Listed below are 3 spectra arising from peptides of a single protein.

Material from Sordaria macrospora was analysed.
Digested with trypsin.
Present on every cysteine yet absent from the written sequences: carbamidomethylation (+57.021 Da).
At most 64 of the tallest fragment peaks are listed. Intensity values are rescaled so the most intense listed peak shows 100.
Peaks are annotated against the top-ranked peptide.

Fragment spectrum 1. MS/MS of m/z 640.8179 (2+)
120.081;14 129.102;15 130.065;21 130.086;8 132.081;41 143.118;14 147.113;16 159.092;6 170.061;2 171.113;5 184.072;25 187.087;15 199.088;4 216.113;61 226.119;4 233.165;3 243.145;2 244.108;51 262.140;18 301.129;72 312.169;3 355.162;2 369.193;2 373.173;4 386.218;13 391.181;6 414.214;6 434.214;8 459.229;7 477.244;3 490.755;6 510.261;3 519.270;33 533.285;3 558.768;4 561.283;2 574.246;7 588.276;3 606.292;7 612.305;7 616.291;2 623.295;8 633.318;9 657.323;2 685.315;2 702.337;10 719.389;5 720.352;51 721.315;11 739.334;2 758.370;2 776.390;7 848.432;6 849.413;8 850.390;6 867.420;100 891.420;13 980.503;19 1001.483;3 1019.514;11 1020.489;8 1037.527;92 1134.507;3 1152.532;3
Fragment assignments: 147.113 [y1] | 262.140 [y2] | 391.181 [y3] | 519.270 [y4] | 633.318 [y5] | 720.352 [y6] | 867.420 [y7] | 434.214 [y7++] | 980.503 [y8] | 490.755 [y8++] | 1037.527 [y9] | 612.305 [y10++] | 244.108 [b2] | 301.129 [b3] | 414.214 [b4] | 561.283 [b5] | 129.102 [y1-H2O] | 130.086 [y1-NH3] | 373.173 [y3-H2O] | 616.291 [y5-NH3] | 702.337 [y6-H2O] | 849.413 [y7-H2O] | 850.390 [y7-NH3] | 1020.489 [y9-NH3] | 1001.483 [b9-H2O] | 216.113 [a2] | 386.218 [a4] | 533.285 [a5] | 143.118 [int(GL-CO)] | 171.113 [int(GL)] | 243.145 [int(NK)] | 477.244 [int(FSNK)] | 120.081 [F immonium] | 159.092 [W immonium]
Top hit: GWGLFSNKEDK
Match confidence: 99%
Runners-up: none

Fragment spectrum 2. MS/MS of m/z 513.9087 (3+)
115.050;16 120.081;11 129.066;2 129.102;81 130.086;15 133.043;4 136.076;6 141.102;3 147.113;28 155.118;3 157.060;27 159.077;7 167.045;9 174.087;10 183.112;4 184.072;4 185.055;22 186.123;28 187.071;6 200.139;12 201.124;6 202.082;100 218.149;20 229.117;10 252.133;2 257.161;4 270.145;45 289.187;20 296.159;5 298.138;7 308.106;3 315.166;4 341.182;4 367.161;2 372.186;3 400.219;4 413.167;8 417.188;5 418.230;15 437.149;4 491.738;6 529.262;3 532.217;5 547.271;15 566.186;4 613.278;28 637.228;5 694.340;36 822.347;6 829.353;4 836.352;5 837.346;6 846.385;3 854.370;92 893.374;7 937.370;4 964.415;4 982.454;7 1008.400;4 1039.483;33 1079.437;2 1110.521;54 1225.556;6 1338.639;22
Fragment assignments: 147.113 [y1] | 218.149 [y2] | 289.187 [y3] | 418.230 [y4] | 547.271 [y5] | 694.340 [y6] | 854.370 [y7] | 491.738 [y8++] | 1039.483 [y9] | 1110.521 [y10] | 1225.556 [y11] | 613.278 [y11++] | 1338.639 [y12] | 202.082 [b2] | 315.166 [b3] | 846.385 [b8] | 129.102 [y1-H2O] | 130.086 [y1-NH3] | 200.139 [y2-H2O] | 201.124 [y2-NH3] | 400.219 [y4-H2O] | 529.262 [y5-H2O] | 836.352 [y7-H2O] | 837.346 [y7-NH3] | 184.072 [b2-H2O] | 185.055 [b2-NH3] | 298.138 [b3-NH3] | 413.167 [b4-NH3] | 829.353 [b8-NH3] | 174.087 [a2] | 129.066 [int(AG)] | 159.077 [int(DA-CO)] | 186.123 [int(GK)] | 187.071 [int(DA)] | 229.117 [int(ID)] | 257.161 [int(AGK)] | 308.106 [int(CF)] | 372.186 [int(DAGK)] | 417.188 [int(AGKC)] | 437.149 [int(CFE)] | 120.081 [F immonium] | 133.043 [C(cam) immonium]
Top hit: SNIDAGKCFEEAAK
Match confidence: 99%
Runners-up: none

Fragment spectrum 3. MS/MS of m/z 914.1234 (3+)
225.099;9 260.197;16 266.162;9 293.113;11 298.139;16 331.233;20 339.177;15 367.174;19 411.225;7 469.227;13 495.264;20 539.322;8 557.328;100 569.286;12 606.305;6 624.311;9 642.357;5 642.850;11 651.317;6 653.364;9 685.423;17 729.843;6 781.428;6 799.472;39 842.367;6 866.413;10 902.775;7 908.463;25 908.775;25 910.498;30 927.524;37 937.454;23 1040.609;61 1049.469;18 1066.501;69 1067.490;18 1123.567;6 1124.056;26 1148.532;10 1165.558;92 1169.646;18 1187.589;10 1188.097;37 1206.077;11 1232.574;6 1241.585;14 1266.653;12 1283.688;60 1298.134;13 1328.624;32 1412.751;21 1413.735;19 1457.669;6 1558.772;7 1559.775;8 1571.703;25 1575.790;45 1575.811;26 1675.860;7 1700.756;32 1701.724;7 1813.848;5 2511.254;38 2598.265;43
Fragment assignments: 260.197 [y2] | 331.233 [y3] | 557.328 [y5] | 685.423 [y6] | 799.472 [y7] | 927.524 [y8] | 1040.609 [y9] | 1169.646 [y10] | 1283.688 [y11] | 642.357 [y11++] | 1412.751 [y12] | 1575.811 [y13] | 1123.567 [y19++] | 1187.589 [y20++] | 2511.254 [y21] | 2598.265 [y22] | 367.174 [b4] | 495.264 [b5] | 624.311 [b6] | 866.413 [b8] | 937.454 [b9] | 469.227 [b9++] | 1066.501 [b10] | 1165.558 [b11] | 1328.624 [b12] | 1457.669 [b13] | 1571.703 [b14] | 1700.756 [b15] | 1813.848 [b16] | 539.322 [y5-H2O] | 910.498 [y8-NH3] | 1266.653 [y11-NH3] | 1558.772 [y13-NH3] | 606.305 [b6-H2O] | 1049.469 [b10-NH3] | 1148.532 [b11-NH3] | 842.367 [b15-NH3++] | 1232.574 [b22-NH3++] | 339.177 [a4] | 908.463 [precursor-NH3+++] | 225.099 [int(SH)] | 266.162 [int(HK)] | 293.113 [int(YE)] | 298.139 [int(PEA)] | 411.225 [int(PEAI)] | 1559.775 [y13-NH3 isotope]
Top hit: AASHKENQAEVYENELQNKPEAIK
Match confidence: 99%
Runners-up: none

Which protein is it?
Vesicular-fusion protein SEC17 (SMACR_02395, A0A8S8ZJ07).

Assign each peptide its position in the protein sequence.
GWGLFSNKEDK (22-32), SNIDAGKCFEEAAK (52-65), AASHKENQAEVYENELQNKPEAIK (116-139).

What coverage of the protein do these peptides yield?
49 of the 292 residues, or 17%.